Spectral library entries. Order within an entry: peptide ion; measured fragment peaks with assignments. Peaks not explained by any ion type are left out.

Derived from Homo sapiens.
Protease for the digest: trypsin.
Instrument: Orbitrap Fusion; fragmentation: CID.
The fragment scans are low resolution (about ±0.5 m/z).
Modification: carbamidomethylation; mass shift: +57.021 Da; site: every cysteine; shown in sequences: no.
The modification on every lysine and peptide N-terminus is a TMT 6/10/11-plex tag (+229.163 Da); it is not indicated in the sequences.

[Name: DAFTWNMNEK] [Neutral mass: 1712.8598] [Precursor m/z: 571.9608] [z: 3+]
310.2 = 0.05 [y3 2+]
376.2 = 1.00 [y1]
377.3 = 0.06 [y1 M+1]
416.8 = 0.15 [b5-H2O 2+]
425.8 = 0.15 [b5 2+]
432.9 = 0.14 [y5 2+]
473.7 = 0.14 [b6-H2O 2+]
482.9 = 0.39 [b6 2+]
505.3 = 0.30 [y2]
506.3 = 0.07 [y2 M+1]
525.9 = 0.04 [y6 2+]
535.3 = 0.04 [a3]
539.4 = 0.08 [b7-H2O 2+]
548.4 = 0.58 [b7 2+]
563.3 = 0.30 [b3]
601.3 = 0.04 [y3-H2O]
619.3 = 0.40 [y3]
620.5 = 0.06 [y3 M+1]
646.4 = 0.05 [b4-H2O]
664.2 = 0.24 [b4]
665.2 = 0.06 [b4 M+1]
669.9 = 0.48 [b9 2+]
733.4 = 0.13 [y4-NH3]
750.3 = 0.06 [y4]
850.2 = 0.18 [b5]
851.3 = 0.04 [b5 M+1]
Probability: 99%

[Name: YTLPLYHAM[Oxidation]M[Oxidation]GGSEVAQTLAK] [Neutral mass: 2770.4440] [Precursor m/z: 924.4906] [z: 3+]
376.2 = 0.34 [y1]
447.3 = 0.43 [y2]
560.3 = 0.34 [y3]
607.3 = 0.32 [b3]
661.4 = 0.43 [y4]
668.6 = 0.56 [b9 2+]
742.1 = 0.43 [b10 2+]
789.4 = 0.42 [y5]
817.6 = 0.42 [b5]
860.4 = 1.00 [y6]
907.0 = 0.67 [b14 2+]
956.6 = 0.73 [b15 2+]
959.3 = 0.50 [y7]
980.3 = 0.63 [b6]
981.4 = 0.36 [b6 M+1]
992.1 = 0.31 [b16 2+]
1163.1 = 0.25 [b19 2+]
1198.6 = 0.31 [b20 2+]
Probability: 99%